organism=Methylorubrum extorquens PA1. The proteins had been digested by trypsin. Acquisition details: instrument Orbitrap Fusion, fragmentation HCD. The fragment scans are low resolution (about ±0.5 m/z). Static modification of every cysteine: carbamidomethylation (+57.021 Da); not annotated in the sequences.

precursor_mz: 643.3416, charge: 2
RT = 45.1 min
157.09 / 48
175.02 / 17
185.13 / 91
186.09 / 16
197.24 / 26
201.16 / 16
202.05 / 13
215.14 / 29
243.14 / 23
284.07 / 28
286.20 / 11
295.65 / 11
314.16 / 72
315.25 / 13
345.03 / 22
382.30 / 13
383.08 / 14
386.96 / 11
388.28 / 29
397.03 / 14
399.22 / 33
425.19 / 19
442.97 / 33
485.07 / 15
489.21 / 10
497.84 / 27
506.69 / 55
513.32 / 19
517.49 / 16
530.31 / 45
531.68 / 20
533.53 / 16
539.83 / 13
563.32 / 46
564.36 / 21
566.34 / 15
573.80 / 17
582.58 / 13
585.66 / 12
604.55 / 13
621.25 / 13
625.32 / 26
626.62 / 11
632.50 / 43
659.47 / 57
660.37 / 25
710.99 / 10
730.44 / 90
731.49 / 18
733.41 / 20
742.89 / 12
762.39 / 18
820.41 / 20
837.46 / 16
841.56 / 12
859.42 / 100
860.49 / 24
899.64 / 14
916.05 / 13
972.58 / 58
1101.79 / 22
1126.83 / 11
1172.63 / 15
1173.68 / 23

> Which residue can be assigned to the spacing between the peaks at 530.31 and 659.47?
Delta = 129.16; match: glutamate (E) (residue mass 129.04).

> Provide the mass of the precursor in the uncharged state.
With 1.00728 as the proton mass, (m/z − 1.00728) × 2 = 1284.669 Da.

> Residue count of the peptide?
Residues: 12.

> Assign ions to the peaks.
y1 at 175.02 | y5 at 530.31 | y6 at 659.47 | y7 at 730.44 | y8 at 859.42 | y9 at 972.58 | y11 at 1172.63 | b2 at 185.13 | b3 at 314.16 | y5-NH3 at 513.32 | a3 at 286.20 | a2 or y1-H2O at 157.09 | a4 or y4-NH3 at 399.22 | y6 13C at 660.37 | y7 13C at 731.49 | y8 13C at 860.49

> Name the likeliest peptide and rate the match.
IAELEAENAGLR
Estimated confidence: 0.99